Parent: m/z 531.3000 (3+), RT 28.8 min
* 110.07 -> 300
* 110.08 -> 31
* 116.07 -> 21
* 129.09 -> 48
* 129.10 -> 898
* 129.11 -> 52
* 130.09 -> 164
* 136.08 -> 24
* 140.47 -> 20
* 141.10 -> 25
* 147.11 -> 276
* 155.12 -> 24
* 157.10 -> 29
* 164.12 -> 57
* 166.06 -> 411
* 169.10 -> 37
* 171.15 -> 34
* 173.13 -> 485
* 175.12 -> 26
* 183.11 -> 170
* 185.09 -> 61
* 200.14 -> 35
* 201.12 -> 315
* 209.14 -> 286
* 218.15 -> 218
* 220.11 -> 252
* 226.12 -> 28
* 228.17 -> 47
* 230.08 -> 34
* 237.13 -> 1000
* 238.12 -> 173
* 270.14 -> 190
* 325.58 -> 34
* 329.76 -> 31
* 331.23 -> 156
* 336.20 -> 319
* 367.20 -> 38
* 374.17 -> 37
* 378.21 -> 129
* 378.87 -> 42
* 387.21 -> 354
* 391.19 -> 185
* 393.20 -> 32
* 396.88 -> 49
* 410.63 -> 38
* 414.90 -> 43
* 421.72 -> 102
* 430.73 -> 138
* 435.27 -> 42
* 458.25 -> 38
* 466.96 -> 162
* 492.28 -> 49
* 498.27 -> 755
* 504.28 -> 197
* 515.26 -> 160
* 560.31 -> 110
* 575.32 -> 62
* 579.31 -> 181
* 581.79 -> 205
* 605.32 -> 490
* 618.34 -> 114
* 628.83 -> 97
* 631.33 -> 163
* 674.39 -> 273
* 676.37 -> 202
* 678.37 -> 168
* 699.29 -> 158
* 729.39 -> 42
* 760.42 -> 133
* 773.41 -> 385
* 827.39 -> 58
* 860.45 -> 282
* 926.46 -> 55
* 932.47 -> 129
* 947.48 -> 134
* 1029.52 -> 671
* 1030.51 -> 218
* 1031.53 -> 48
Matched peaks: {"immonium H": 110.07, "y1-H2O": 129.10, "y1-NH3": 130.09, "y1": 147.11, "y2-H2O": 200.14, "y2-NH3": 201.12, "a2": 209.14, "y2": 218.15, "b2": 237.13, "y3": 331.23, "b3": 336.20, "b4": 435.27, "b9-H2O²⁺": 458.25, "y14³⁺": 498.27, "y10²⁺": 515.26, "y5": 560.31, "y11²⁺": 579.31, "b12²⁺": 631.33, "y13²⁺": 678.37, "y7": 760.42, "y9": 932.47, "y10": 1029.52}
Candidates, best first:
1. VHVVKPGDTVNDIAK | 99%
Mods: none | Calculated monoisotopic mass: 1590.8730 Da | Matched intensity: 49% | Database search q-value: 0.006 | Protein match: Immunoglobulin G-binding protein A (spa, P38507) | Protein's organism: Staphylococcus aureus | Peptide ends: one end was not made by the enzyme | Order not fixed by the main ion series: G7-D8, T9-V10, N11-D12

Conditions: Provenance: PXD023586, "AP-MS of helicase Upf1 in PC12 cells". This sample is of Rattus norvegicus origin. Digestion protease: trypsin. Instrument = Q Exactive; fragmentation = HCD.